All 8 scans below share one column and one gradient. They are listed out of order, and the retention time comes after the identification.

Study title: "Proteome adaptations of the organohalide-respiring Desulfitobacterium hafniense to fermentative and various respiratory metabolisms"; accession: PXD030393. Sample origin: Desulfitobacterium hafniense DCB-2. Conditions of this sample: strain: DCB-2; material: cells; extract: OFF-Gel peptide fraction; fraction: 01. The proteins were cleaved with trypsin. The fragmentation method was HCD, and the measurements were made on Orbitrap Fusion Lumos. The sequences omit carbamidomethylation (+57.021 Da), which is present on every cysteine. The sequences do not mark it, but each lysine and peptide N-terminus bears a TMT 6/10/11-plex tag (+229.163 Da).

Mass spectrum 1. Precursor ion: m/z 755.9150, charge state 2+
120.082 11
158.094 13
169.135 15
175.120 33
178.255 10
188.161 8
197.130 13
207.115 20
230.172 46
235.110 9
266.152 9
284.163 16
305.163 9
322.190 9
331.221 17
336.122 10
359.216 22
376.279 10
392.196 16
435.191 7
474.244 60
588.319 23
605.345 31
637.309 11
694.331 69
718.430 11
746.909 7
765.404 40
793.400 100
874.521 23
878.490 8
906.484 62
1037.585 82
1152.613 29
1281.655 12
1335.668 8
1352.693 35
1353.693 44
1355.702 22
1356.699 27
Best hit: EDYGVIPVSFR (99%)
Peaks accounted for: 120.082 [immonium F], 158.094 [y1-17], 169.135 [int PV-28], 175.120 [y1], 197.130 [int PV], 207.115 [int SF-28], 230.172 [cleaved tag], 235.110 [int SF], 266.152 [int PVS-18], 284.163 [int PVS], 305.163 [y2-17], 322.190 [y2], 331.221 [a1], 336.122 [int DYG], 359.216 [b1], 392.196 [y3-17], 435.191 [int DYGV], 474.244 [b2], 588.319 [y5-17], 605.345 [y5], 637.309 [b3], 694.331 [b4], 718.430 [y6], 746.909 [parent-18^2+], 765.404 [a5], 793.400 [b5], 874.521 [y8], 878.490 [a6], 906.484 [b6], 1037.585 [y9], 1152.613 [y10]
Elution time: 96.0 minutes

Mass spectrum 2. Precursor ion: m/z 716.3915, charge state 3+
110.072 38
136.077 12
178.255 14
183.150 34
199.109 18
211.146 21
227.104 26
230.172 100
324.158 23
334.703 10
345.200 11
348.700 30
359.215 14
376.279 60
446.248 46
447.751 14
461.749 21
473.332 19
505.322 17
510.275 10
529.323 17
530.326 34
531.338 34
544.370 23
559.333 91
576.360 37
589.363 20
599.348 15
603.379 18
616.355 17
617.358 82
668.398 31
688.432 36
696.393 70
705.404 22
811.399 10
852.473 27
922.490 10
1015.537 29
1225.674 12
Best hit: ESLHPEPIYFEAEK (99%)
Peaks accounted for: 110.072 [immonium H], 136.077 [immonium Y], 183.150 [int PI-28], 199.109 [int PE-28], 211.146 [int PI], 227.104 [int PE], 230.172 [cleaved tag], 324.158 [int PEP], 348.700 [b4^2+], 359.215 [b1], 376.279 [y1], 446.248 [b2], 461.749 [b6^2+], 505.322 [y2], 510.275 [b7^2+], 531.338 [a3], 559.333 [b3], 576.360 [y3], 668.398 [a4], 696.393 [b4], 705.404 [y4], 852.473 [y5], 922.490 [b6], 1015.537 [y6], 1225.674 [y8]
Elution time: 85.9 minutes

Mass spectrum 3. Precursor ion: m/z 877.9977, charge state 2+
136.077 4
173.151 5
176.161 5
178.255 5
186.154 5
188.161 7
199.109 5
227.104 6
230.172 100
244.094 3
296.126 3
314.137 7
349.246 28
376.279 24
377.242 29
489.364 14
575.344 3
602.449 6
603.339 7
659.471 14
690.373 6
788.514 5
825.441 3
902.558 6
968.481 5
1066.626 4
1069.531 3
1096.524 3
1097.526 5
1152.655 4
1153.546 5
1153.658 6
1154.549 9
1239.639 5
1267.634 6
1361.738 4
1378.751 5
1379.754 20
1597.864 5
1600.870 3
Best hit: FPESYNEGLLK (99%)
Peaks accounted for: 136.077 [immonium Y], 199.109 [int PE-28], 227.104 [int PE], 230.172 [cleaved tag], 244.094 [int NE], 296.126 [int PES-18], 314.137 [int PES], 349.246 [a1], 376.279 [y1], 377.242 [b1], 489.364 [y2], 575.344 [a3], 602.449 [y3], 603.339 [b3], 659.471 [y4], 690.373 [b4], 788.514 [y5], 902.558 [y6], 1096.524 [b7], 1097.526 [b7 isotope], 1152.655 [y8], 1153.546 [b8], 1361.738 [y10-17], 1378.751 [y10]
Elution time: 95.1 minutes

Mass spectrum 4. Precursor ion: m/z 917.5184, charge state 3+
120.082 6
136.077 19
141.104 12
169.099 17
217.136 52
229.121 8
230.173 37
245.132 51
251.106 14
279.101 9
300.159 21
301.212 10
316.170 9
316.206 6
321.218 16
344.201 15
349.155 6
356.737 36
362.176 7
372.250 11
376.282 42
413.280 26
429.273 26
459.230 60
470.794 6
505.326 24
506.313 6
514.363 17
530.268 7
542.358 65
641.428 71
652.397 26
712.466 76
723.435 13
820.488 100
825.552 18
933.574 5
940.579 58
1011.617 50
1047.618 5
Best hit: AAGIVAIDAPFVDYANIPAFEK (99%)
Peaks accounted for: 120.082 [immonium F], 136.077 [immonium Y], 141.104 [int AP-28], 169.099 [int AP], 217.136 [int PF-28], 229.121 [int ID], 230.173 [cleaved tag], 245.132 [int PF], 251.106 [int DY-28], 279.101 [int DY], 300.159 [int AID], 301.212 [b1], 316.170 [int APF], 344.201 [int PFV], 349.155 [int YAN], 362.176 [int FVD], 372.250 [b2], 376.282 [y1], 429.273 [b3], 459.230 [int PFVD], 505.326 [y2], 514.363 [a4], 542.358 [b4], 641.428 [b5], 652.397 [y3], 712.466 [b6], 723.435 [y4], 820.488 [y5], 825.552 [b7], 933.574 [y6], 940.579 [b8], 1011.617 [b9], 1047.618 [y7]
Elution time: 123.2 minutes

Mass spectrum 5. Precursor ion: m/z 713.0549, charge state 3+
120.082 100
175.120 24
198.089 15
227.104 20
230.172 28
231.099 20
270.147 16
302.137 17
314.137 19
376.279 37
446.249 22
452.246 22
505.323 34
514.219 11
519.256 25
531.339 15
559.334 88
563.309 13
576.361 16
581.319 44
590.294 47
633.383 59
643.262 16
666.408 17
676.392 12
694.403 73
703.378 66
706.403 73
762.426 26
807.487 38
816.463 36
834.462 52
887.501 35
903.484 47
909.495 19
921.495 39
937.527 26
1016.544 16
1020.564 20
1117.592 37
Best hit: ESLFQSVTEAIIATNER (99%)
Peaks accounted for: 120.082 [immonium F], 175.120 [y1], 230.172 [cleaved tag], 231.099 [int TE], 302.137 [int TEA], 446.249 [b2], 519.256 [y4], 531.339 [a3], 559.334 [b3], 590.294 [y5], 703.378 [y6], 706.403 [b4], 816.463 [y7], 834.462 [b5], 887.501 [y8], 903.484 [b6-18], 921.495 [b6], 1016.544 [y9], 1020.564 [b7], 1117.592 [y10]
Elution time: 123.1 minutes

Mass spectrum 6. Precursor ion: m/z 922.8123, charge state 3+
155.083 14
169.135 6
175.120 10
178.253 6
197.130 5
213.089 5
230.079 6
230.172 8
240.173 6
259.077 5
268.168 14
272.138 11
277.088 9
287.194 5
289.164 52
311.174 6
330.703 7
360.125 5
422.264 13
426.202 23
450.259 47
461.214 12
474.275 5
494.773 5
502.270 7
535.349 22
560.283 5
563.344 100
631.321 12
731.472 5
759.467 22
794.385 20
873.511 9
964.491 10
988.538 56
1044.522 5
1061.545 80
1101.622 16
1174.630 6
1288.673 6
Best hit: GYIPVNDLM[+15.9949]ETNLPGIYAVGDNR (99%)
Peaks accounted for: 155.083 [int PG], 169.135 [int PV-28], 175.120 [y1], 197.130 [int PV], 230.079 [int ND], 230.172 [cleaved tag], 259.077 [int M[+15.9949]E-18], 268.168 [int LPG], 272.138 [y2-17], 277.088 [int M[+15.9949]E], 287.194 [b1], 289.164 [y2], 311.174 [int PVN], 422.264 [a2], 426.202 [int PVND], 450.259 [b2], 461.214 [y4], 502.270 [int PGIYA], 535.349 [a3], 560.283 [y5], 563.344 [b3], 631.321 [y6], 731.472 [a5], 759.467 [b5], 794.385 [y7], 873.511 [b6], 964.491 [y9], 988.538 [b7], 1044.522 [y10-17], 1061.545 [y10], 1101.622 [b8], 1174.630 [y11], 1288.673 [y12]
Elution time: 108.0 minutes

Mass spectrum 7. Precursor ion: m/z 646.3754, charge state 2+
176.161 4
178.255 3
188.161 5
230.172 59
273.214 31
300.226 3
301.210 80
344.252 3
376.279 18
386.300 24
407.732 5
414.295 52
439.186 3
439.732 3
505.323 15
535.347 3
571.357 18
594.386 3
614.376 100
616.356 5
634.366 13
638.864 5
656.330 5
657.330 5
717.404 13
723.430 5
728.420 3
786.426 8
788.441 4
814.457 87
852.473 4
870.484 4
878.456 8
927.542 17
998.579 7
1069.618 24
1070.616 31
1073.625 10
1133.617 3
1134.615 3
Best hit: ALPM[+15.9949]EEK (99%)
Peaks accounted for: 230.172 [cleaved tag], 273.214 [a1], 301.210 [b1], 376.279 [y1], 386.300 [a2], 407.732 [y5-64^2+], 414.295 [b2], 439.732 [y5^2+], 505.323 [y2], 594.386 [b4-64], 614.376 [parent-64^2+], 616.356 [y3-18], 634.366 [y3], 717.404 [y4-64], 723.430 [b5-64], 814.457 [y5-64], 852.473 [b6-64], 878.456 [y5], 927.542 [y6-64]
Elution time: 65.3 minutes

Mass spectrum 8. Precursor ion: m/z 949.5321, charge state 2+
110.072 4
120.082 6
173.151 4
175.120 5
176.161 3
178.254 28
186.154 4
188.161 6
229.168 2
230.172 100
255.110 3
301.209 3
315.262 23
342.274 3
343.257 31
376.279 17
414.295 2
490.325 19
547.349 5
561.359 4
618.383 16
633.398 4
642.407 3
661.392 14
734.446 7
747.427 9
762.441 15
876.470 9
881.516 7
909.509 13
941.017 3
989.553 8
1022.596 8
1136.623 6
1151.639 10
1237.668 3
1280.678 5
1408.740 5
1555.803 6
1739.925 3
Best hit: IFGNTFLEEGANK (99%)
Peaks accounted for: 120.082 [immonium F], 230.172 [cleaved tag], 315.262 [a1], 343.257 [b1], 376.279 [y1], 490.325 [b2], 547.349 [b3], 561.359 [y3], 618.383 [y4], 633.398 [a4], 661.392 [b4], 734.446 [a5], 747.427 [y5], 762.441 [b5], 876.470 [y6], 881.516 [a6], 909.509 [b6], 941.017 [parent-17^2+], 989.553 [y7], 1022.596 [b7], 1136.623 [y8], 1151.639 [b8], 1237.668 [y9], 1280.678 [b9], 1408.740 [b11], 1555.803 [y12]
Elution time: 103.6 minutes